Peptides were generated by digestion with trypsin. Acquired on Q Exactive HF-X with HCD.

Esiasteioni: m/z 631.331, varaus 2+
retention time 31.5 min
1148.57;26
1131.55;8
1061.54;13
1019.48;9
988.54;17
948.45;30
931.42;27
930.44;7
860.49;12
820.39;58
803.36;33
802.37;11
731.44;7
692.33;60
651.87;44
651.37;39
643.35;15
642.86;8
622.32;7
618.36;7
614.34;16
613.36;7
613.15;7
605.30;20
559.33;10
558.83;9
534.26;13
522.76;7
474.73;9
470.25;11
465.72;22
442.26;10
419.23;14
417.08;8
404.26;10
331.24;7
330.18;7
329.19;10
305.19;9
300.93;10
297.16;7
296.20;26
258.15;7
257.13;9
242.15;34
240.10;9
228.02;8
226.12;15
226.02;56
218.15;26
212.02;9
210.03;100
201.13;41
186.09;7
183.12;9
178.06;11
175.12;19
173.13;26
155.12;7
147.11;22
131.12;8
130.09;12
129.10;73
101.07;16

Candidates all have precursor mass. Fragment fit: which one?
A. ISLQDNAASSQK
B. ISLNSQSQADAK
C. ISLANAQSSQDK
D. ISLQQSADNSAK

Candidate D: ISLQQSADNSAK. Tally of matched b and y ions: 6 for A, 6 for B, 5 for C and 11 for D.

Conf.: confident, 99%
Assignments: Q immonium 101.07 | y1-H2O+ 129.10 | y1-NH3+ 130.09 | y1+ 147.11 | a2+ 173.13 | b2-H2O+ 183.12 | b2+ 201.13 | y2+ 218.15 | int LQ 242.15 | int QQ 257.13 | b3-H2O+ 296.20 | y3+ 305.19 | int SLQ 329.19 | y4+ 419.23 | y9-H2O++ 465.72 | y9++ 474.73 | y10-NH3++ 522.76 | y5+ 534.26 | y6+ 605.30 | parent-H2O++ 622.32 | y7+ 692.33 | y8-H2O+ 802.37 | y8-NH3+ 803.36 | y8+ 820.39 | y9-H2O+ 930.44 | y9-NH3+ 931.42 | y9+ 948.45 | y10+ 1061.54 | y11-NH3+ 1131.55 | y11+ 1148.57